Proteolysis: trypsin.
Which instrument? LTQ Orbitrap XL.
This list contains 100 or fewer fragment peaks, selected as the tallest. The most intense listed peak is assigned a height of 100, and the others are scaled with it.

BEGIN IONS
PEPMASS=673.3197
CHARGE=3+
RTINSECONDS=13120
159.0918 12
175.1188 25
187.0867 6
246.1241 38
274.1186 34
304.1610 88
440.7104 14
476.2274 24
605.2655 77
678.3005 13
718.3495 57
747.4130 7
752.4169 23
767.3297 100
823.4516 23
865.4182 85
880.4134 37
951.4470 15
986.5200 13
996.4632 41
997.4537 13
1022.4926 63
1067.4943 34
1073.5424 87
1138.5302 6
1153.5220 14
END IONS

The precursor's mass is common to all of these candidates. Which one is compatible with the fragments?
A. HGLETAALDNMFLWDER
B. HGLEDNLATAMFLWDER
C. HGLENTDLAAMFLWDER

C, which is HGLENTDLAAMFLWDER. Ion matches (b and y): 8 for A, 11 for B and 15 for C.

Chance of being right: 0.99
Assigned peaks:
175.1188 y1
304.1610 y2
605.2655 y4
718.3495 y5
865.4182 y6
996.4632 y7
1067.4943 y8
1138.5302 y9
767.3297 b7
880.4134 b8
440.7104 b8²⁺
951.4470 b9
476.2274 b9²⁺
1022.4926 b10
1153.5220 b11
274.1186 internal-AAM
159.0918 imm W